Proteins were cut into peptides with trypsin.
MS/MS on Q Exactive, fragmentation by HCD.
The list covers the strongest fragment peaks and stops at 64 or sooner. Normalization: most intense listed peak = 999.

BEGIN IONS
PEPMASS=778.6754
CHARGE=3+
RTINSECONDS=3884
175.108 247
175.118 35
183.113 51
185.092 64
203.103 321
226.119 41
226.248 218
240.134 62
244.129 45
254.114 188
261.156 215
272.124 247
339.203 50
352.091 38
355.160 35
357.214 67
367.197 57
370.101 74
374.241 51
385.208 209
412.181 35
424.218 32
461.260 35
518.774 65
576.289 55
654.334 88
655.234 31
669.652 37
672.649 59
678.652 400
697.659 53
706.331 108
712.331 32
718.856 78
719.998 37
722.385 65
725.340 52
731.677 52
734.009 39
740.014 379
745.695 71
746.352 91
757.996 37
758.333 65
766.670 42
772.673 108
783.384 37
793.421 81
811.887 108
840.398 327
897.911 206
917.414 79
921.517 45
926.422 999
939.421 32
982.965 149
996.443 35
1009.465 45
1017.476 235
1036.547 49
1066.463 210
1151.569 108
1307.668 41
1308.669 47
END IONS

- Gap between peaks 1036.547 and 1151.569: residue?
  Here the gap is 115.022, a match for aspartate (D) with its residue mass of 115.027.

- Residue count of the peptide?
  Residue count: 22.

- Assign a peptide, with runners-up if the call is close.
  1) TTS(+79.97)IGDGGEEGVDDKASNFINK, probability 0.99

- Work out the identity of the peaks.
  175.108 a(2), 185.092 b(2)-H2O, 203.103 b(2), 244.129 y(2)-NH3, 261.156 y(2), 272.124 b(3)-H3PO4, 352.091 b(3)-H2O, 357.214 y(3)-NH3, 370.101 b(3), 374.241 y(3), 385.208 b(4)-H3PO4, 461.260 y(8)++, 518.774 y(9)++, 576.289 y(10)++, 654.334 y(12)++, 655.234 b(6), 718.856 y(13)++, 722.385 y(6), 772.673 parent-H2O+++, 783.384 y(14)++, 793.421 y(7), 811.887 y(15)++, 840.398 y(16)++, 897.911 y(17)++, 917.414 y(18)-H2O++, 921.517 y(8), 926.422 y(18)++, 982.965 y(19)++, 1017.476 y(20)-H3PO4++, 1036.547 y(9), 1066.463 y(20)++, 1151.569 y(10), 1307.668 y(12), 1308.669 y(12) 13C

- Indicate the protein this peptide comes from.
  cDNA-5-encoded protein (Q38810), residues 245 to 266; the same sequence is also encoded elsewhere (other genes: 4).

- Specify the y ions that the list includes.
  y2, y3, y6, y7, y8, y9, y10, y12, y13, y14, y15, y16, y17, y18, y19 and y20.

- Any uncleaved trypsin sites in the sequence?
  Yes, 1: after K15.